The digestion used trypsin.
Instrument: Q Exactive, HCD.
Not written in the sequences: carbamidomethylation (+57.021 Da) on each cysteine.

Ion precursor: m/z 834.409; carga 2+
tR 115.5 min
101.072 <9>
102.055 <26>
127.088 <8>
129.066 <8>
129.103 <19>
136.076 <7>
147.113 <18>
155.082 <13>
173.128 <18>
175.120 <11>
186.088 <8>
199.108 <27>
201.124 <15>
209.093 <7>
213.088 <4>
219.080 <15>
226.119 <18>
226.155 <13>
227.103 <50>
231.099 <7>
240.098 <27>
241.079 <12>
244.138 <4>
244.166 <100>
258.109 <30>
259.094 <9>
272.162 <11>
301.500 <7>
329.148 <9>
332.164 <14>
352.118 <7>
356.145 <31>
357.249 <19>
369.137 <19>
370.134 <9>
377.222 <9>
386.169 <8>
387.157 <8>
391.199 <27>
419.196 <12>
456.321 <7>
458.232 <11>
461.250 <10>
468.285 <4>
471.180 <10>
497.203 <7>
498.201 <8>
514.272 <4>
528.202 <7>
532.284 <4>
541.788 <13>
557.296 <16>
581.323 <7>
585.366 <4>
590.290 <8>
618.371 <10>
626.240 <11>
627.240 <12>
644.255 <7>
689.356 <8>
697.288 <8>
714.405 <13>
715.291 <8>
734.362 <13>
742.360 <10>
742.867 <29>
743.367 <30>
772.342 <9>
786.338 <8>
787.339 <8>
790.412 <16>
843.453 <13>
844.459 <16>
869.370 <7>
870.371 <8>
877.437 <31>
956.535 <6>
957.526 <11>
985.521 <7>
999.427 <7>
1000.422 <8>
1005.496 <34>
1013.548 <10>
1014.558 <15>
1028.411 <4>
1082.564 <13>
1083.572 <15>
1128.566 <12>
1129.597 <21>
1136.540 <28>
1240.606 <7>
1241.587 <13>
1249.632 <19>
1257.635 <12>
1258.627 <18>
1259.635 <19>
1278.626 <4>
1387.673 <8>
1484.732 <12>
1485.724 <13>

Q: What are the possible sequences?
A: TVAM[+15.9949]LMQSTVESAQR
Conf.: 0.99

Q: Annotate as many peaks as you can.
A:
m/z 101.07: immonium Q
m/z 102.06: immonium E
m/z 173.13: a2+
m/z 175.12: y1+
m/z 201.12: b2+
m/z 244.17: a3+
m/z 272.16: b3+
m/z 332.16: int(AM[+15.9949]L)
m/z 419.20: b4+
m/z 461.25: y4+
m/z 468.29: b5-CH4SO+
m/z 514.27: b5-H2O+
m/z 532.28: b5+
m/z 590.29: y5+
m/z 689.36: y6+
m/z 734.36: y13++
m/z 790.41: y7+
m/z 877.44: y8+
m/z 1005.50: y9+
m/z 1136.54: y10+
m/z 1249.63: y11+

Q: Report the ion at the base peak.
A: The signal at m/z 244.166 is annotated a3+: the first 3 residues (TVA), charge 1+, minus CO.